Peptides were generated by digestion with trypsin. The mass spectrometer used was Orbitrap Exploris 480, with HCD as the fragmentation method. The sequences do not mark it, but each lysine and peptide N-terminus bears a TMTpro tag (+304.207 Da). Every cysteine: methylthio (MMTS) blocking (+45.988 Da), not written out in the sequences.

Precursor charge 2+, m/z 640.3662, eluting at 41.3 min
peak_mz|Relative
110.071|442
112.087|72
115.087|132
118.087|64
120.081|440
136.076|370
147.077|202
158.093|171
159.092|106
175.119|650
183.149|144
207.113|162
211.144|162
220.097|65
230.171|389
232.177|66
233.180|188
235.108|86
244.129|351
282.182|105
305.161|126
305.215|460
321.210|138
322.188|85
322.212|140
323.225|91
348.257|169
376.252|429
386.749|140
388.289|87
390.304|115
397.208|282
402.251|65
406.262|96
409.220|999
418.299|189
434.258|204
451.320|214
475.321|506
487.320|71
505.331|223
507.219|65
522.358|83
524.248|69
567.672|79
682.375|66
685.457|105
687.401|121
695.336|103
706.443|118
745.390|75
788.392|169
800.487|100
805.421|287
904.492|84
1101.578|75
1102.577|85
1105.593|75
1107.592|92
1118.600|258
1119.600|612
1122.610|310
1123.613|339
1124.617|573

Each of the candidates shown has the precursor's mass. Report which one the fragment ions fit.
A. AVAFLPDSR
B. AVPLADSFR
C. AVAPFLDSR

Option B, AVPLADSFR. How many b and y ions match? 5 for A, 9 for B and 5 for C.

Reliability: very high
Explained peaks:
  112.087 imm(R-NH3)
  120.081 imm(F)
  158.093 y1-NH3
  175.119 y1
  282.182 internal PLA
  305.161 y2-NH3
  305.215 whole tag
  322.188 y2
  348.257 a1
  376.252 b1
  397.208 internal PLAD
  409.220 y3
  475.321 b2
  507.219 y4-NH3
  524.248 y4
  685.457 b4
  788.392 y7-NH3
  805.421 y7
  904.492 y8